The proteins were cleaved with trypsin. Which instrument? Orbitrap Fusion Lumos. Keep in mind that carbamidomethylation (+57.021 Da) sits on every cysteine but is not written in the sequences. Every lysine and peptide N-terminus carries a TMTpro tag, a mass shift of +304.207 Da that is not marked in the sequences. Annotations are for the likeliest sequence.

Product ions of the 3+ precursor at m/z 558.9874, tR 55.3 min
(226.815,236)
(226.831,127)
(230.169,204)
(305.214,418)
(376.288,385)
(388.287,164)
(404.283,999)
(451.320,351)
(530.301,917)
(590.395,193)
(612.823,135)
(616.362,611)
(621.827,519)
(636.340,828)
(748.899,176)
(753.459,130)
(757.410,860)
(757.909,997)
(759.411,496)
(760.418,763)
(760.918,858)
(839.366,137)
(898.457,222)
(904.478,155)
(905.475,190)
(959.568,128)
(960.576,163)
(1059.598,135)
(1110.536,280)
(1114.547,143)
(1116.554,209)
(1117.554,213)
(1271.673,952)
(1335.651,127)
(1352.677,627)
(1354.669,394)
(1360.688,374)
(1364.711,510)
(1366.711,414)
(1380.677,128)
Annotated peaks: 451.320 (y1), 1059.598 (y6), 530.301 (y6++), 1271.673 (y8), 636.340 (y8++), 404.283 (b1), 616.362 (b3), 905.475 (b6), 612.823 (b8++), 590.395 (y2-NH3), 753.459 (y3-NH3), 376.288 (a1), 305.214 (tag ion)
Best candidate: VPDMSAYRK
ID confidence: firm, 98%
Calculated mass: 1673.9420 Da | Mass error: -1.0 ppm | Intensity explained: 39% | Measured neutral mass: 1673.940 Da | Stretches of unproven order: P2-D3, M4-A6, Y7-R8